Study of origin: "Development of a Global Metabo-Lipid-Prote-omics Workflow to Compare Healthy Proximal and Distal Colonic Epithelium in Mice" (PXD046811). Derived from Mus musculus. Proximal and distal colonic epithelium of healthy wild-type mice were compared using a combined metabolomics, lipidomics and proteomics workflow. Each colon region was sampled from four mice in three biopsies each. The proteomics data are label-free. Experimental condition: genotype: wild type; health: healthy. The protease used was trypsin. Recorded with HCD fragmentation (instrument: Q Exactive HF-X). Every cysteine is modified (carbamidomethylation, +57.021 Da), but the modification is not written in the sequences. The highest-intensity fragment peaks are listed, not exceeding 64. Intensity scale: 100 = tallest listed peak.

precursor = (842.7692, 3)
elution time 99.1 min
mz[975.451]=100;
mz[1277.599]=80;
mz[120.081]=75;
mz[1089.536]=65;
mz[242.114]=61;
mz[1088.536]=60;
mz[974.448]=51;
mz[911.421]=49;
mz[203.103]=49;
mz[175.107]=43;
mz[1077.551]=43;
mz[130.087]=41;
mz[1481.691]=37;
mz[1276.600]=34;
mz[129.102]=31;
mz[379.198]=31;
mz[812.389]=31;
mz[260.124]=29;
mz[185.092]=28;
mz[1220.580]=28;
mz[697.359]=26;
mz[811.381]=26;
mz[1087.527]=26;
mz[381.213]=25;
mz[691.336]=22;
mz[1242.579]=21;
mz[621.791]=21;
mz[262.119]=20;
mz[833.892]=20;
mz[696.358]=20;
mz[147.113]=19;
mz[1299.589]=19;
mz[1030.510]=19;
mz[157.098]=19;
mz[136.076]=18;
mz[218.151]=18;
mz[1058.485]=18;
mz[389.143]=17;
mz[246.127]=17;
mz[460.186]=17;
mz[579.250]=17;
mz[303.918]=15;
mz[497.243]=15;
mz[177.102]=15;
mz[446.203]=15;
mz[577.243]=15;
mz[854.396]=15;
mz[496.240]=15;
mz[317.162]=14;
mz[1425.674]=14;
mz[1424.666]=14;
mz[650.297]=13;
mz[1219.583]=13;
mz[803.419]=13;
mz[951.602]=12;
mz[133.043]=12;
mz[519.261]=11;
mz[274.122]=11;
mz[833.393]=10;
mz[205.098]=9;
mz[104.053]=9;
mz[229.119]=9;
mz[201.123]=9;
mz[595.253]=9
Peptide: EVLKLPTAVFEGPSFGYTEQSAR, probability 90%
Molecular formula: C115H176N28O36
Assigned peaks: 120.081 = F immonium; 136.076 = Y immonium; 201.123 = a2+; 229.119 = b2+; 242.114 = internal-GPS; 621.791 = y11++; 650.297 = y12++; 691.336 = y6+; 854.396 = y7+; 911.421 = y8+; 951.602 = b9+; 1058.485 = y9+; 1088.536 = b20-H2O++; 1242.579 = y11+; 1299.589 = y12+
Looks chimeric with: TTGFGMIYDSLDYAK [z=2] - 147.113 = y1+; 203.103 = b2+; 218.151 = y2+; 260.124 = b3+; 381.213 = y3+; 496.240 = y4+; 595.253 = b6+; 696.358 = y6+; 811.381 = y7+; 974.448 = y8+; 1087.527 = y9+